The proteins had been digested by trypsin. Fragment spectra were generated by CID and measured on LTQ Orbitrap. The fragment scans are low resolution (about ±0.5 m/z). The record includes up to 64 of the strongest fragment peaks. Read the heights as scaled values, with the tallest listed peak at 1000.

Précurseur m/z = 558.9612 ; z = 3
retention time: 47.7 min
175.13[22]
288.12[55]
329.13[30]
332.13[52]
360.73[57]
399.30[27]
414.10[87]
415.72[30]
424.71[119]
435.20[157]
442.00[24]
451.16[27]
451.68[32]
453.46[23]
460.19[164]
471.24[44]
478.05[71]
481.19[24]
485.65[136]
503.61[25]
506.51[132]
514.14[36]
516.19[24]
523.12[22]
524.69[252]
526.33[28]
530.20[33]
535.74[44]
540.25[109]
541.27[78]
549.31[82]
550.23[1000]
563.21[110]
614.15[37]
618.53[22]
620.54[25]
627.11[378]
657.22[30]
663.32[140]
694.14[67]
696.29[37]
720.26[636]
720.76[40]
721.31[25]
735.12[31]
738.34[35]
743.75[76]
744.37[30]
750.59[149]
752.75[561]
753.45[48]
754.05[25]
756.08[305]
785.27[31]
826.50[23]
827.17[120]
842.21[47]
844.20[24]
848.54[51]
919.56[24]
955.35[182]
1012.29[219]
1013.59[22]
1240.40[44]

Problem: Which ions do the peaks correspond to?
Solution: 175.13 is y1 +R | 288.12 is y2 +L | 435.20 is y3 +F | 550.23 is y4 +D | 663.32 is y5 +I | 332.13 is y5++ | 720.26 is y6 +G | 360.73 is y6++ | 424.71 is y7++ +Q | 919.56 is y8 +A | 460.19 is y8++ | 524.69 is y9++ +E | 696.29 is y12++ +DDI | 752.75 is y13++ +L | 514.14 is b5 | 627.11 is b6 +I | 756.08 is b7 +E | 827.17 is b8 +A | 414.10 is b8++ | 955.35 is b9 +Q | 1012.29 is b10 +G | 506.51 is b10++ | 563.21 is b11++ +I | 1240.40 is b12 +D | 750.59 is b14++ +FL

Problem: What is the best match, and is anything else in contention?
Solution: AVLDDIEAQGIDFLR (0.99)

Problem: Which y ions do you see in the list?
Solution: y1, y2, y3, y4, y5, y6, y7, y8, y9, y12 and y13.

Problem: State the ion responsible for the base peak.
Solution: m/z 550.23: y4, the last 4 residues (DFLR), charge 1+.